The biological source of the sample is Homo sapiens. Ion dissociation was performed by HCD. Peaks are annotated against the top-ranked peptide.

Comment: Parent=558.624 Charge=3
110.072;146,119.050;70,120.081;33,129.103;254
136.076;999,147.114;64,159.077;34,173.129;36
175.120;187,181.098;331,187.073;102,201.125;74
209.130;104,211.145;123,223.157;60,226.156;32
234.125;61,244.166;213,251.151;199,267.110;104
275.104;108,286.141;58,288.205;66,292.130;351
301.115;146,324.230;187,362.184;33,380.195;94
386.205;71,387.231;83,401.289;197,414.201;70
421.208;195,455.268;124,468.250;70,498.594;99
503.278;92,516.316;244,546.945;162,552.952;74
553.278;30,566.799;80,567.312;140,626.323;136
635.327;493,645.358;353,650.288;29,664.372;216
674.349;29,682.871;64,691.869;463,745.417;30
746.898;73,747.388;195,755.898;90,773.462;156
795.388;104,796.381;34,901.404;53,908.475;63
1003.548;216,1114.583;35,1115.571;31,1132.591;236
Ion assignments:
175.120,y1
288.205,y2
401.289,y3
516.316,y4
645.358,y5
773.462,y6
387.231,y6²⁺
1003.548,y8
1132.591,y9
566.799,y9²⁺
635.327,y10²⁺
691.869,y11²⁺
755.898,y12²⁺
292.130,b2
901.404,b7
1114.583,y9-H2O
1115.571,y9-NH3
626.323,y10-H2O²⁺
682.871,y11-H2O²⁺
746.898,y12-H2O²⁺
747.388,y12-NH3²⁺
275.104,b2-NH3
552.952,precursor-NH3³⁺
223.157,int. LH-CO
251.151,int. LH
267.110,int. HE
362.184,int. LHE-H2O
380.195,int. LHE
110.072,imm. H
136.076,imm. Y
Match: YQLHETEKEDLIR (99%)
Modifications: none
Molecular formula: C73H116N20O25
Monoisotopic mass: 1672.8420 Da
Share of listed intensity explained: 62%
Species: Homo sapiens